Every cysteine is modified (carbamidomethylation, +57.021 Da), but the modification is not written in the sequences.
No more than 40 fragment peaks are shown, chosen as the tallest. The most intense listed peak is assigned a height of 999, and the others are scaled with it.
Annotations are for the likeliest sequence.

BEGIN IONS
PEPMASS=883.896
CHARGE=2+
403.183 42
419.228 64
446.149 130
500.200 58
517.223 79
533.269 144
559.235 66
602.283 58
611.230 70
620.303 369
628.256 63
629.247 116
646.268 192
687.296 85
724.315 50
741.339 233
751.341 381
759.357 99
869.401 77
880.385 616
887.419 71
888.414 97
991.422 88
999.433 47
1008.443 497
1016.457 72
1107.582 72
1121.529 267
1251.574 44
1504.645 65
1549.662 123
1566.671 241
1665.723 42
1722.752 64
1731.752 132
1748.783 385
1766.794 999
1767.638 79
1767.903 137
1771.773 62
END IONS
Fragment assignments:
1766.794 precursor
880.385 y8
1008.443 y9
751.341 y7
620.303 y6
1121.529 y10
1566.671 y14
741.339 b7-H2O
646.268 b6
533.269 y5
446.149 SDNE internal
1549.662 y14-NH3
629.247 b6-NH3
759.357 b7
991.422 y9-NH3
517.223 b5
869.401 b8-H2O
1016.457 b9
887.419 b8
419.228 y4
628.256 b6-H2O
500.200 b5-NH3
999.433 b9-NH3
1665.723 y15
403.183 b4
Proposed peptides:
1) TVSDNELQEMSNQGSK (99%)
Formula: C69H115N21O31S
Calculated monoisotopic mass: 1765.7789 Da
Intensity explained: 78%
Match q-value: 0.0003
From protein: Clusterin (CLU, P10909)
Residues: 25-40
Measured neutral mass: 1765.777 Da
Order not fixed by the main ion series: S3-D4, Q13-K16

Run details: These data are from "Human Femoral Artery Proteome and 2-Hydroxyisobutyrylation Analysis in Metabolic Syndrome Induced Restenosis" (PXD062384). The origin of the sample is Homo sapiens. Tissue ground in liquid nitrogen, lysed in Triton X-100 buffer with protease inhibitors, acetone precipitated, trypsin digested, reduced and alkylated, desalted on Strata X SPE; Khib peptide enrichment for the modification analysis; timsTOF Pro LC-MS/MS. The enzyme used for digestion was trypsin. The experiment used timsTOF Pro as its mass spectrometer. Charge deconvolution was applied to those fragments whose charge was readable.